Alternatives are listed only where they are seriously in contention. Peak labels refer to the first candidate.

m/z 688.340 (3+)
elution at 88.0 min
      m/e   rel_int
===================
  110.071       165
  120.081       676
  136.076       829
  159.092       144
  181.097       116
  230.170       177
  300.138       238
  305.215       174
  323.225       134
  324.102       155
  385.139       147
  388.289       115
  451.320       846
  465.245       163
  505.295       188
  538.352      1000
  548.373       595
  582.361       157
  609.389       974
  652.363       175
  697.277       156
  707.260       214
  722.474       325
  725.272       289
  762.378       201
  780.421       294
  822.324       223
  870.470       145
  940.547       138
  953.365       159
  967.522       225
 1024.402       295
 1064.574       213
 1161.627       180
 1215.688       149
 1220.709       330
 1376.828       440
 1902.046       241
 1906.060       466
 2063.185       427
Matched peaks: 451.320 is y1, 538.352 is y2, 609.389 is y3, 722.474 is y4, 940.547 is y6, 324.102 is b2, 725.272 is b5, 822.324 is b6, 953.365 is b7, 1024.402 is b8, 707.260 is b5-H2O, 697.277 is a5, 300.138 is int PMA, 136.076 is Imm-Y, 159.092 is Imm-W, 305.215 is whole tag
Rank 1: YC(+57.02)NTWPMAVSMLASK(+304.21) (confidence 99%)
Calculated monoisotopic mass: 2062.0011 Da; Explained intensity: 50%; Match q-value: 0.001; Species: Rattus norvegicus; Order not shown by the fragments: Y1-C2, N3-W5, S10-M11

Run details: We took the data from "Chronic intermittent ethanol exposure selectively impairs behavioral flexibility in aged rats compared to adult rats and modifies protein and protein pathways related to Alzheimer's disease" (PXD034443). The origin of the sample is Rattus norvegicus. Sample conditions: material: hippocampus; time: young adult (8 weeks old at start); tmt mix: ethanol gavage and water gavage rats; fraction: 14. Proteins were cut into peptides with trypsin. Source instrument: Q Exactive HF.